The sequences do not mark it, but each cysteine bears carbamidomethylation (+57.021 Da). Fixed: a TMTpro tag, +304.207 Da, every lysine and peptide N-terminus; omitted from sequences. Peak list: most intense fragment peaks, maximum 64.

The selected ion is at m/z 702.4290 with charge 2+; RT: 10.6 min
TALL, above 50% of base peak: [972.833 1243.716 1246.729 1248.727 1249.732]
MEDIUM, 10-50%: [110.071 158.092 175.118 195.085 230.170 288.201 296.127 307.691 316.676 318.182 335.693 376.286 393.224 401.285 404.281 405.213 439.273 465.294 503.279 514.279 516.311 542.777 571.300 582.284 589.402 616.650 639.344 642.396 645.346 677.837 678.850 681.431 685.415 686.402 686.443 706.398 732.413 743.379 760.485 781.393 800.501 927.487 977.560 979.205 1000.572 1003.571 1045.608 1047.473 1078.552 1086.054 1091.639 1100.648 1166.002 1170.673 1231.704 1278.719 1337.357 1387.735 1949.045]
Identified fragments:
- 175.118: y1 +R
- 288.201: y2 +I
- 401.285: y3 +I
- 516.311: y4 +D
- 1000.572: y9
- 404.281: b1 +V
- 760.485: b5
- 1003.571: b7 +QD
- 158.092: y1-17
- 376.286: a1
Top candidate: VAATLQDIIR
Probability correct: 99%
Also possible: -
PTMs: only the fixed ones; Elemental formula: C56[13C]7H111N15[15N]2O18; Intensity explained: 16%; Cleavages seen: 6 of 9; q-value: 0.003; Specificity: one end was not made by the enzyme; Order taken from the database: A2-L5

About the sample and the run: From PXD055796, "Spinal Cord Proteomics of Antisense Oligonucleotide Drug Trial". The sample under study is from Homo sapiens. Conditions of this sample: run type: fraction series; material: spinal cord tissue; extract: high-pH reversed-phase peptide fraction; fraction: 05. Enzyme: trypsin. Mass spectrometer Orbitrap Astral, fragmentation HCD.